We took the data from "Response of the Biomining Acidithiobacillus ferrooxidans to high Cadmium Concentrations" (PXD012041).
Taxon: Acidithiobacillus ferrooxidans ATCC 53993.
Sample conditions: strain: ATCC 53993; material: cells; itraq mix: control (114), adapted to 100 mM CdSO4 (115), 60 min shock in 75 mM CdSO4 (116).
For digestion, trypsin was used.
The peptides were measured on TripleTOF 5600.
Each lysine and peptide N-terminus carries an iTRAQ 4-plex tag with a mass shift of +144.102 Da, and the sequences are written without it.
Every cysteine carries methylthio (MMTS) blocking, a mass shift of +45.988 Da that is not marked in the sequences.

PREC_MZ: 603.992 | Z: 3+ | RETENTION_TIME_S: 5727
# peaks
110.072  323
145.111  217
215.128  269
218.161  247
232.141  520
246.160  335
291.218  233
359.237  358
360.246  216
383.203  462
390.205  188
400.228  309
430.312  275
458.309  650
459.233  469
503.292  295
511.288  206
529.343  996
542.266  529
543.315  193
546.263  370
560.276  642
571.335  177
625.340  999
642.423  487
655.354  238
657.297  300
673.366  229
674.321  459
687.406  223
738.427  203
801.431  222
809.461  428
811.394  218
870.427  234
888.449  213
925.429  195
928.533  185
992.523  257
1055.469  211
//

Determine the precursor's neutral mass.
In daltons, 1808.954, from (m/z − 1.00728) × 3.

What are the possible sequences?
DAQTLQSLALPQPGAR
Confidence: secure, 99%

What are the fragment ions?
246.160: y2, 400.228: y4, 625.340: y6, 738.427: y7, 809.461: y8, 459.233: b3, 560.276: b4, 673.366: b5, 801.431: b6, 888.449: b7, 383.203: y4-NH3, 542.266: b4-H2O, 655.354: b5-H2O, 870.427: b7-H2O, 232.141: a1, 145.111: tag ion

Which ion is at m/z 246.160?
Ion y2 is the peak at m/z 246.160: the last 2 residues (AR), charge 1+.

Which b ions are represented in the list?
b3, b4, b5, b6 and b7.

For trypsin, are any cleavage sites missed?
None were missed.

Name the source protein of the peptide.
Pantothenate synthetase (panC, B5ES06), residues 244 to 259.